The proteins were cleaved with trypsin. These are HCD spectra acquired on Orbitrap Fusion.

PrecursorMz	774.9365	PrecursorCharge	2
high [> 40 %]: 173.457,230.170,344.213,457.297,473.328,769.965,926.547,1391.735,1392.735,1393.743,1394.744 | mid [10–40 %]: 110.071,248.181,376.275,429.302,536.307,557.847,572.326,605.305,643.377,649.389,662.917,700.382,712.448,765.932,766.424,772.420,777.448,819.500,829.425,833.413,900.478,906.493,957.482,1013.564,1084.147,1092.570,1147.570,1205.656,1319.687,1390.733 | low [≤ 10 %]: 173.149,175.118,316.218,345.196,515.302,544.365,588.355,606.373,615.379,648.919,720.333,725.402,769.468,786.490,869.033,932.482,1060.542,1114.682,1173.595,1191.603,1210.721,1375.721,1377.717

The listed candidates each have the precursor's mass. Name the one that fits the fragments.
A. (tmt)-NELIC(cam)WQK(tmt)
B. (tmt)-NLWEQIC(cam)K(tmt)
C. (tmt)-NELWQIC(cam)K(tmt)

B, namely (tmt)-NLWEQIC(cam)K(tmt). b and y ions matched in the spectrum: 4 for A, 14 for B and 10 for C.

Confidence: confident
Peak annotations: 230.170 [whole tag], 457.297 [b2], 344.213 [b1], 906.493 [y5], 766.424 [precursor-NH3^2], 1092.570 [y6], 536.307 [y2], 376.275 [y1], 772.420 [b4], 900.478 [b5], 777.448 [y4], 1013.564 [b6], 1205.656 [y7], 643.377 [b3], 649.389 [y3], 429.302 [a2], 765.932 [precursor-H2O^2], 1173.595 [b7], 316.218 [a1], 615.379 [a3]
Apparently also in the isolation window: (tmt)-DVAIK(tmt)EPLVDVVDPK(tmt)/3 at m/z 775.48, with 473.328 [y2], 515.302 [b3], 588.355 [y3], 786.490 [y5], 1114.682 [b6], 1210.721 [y9]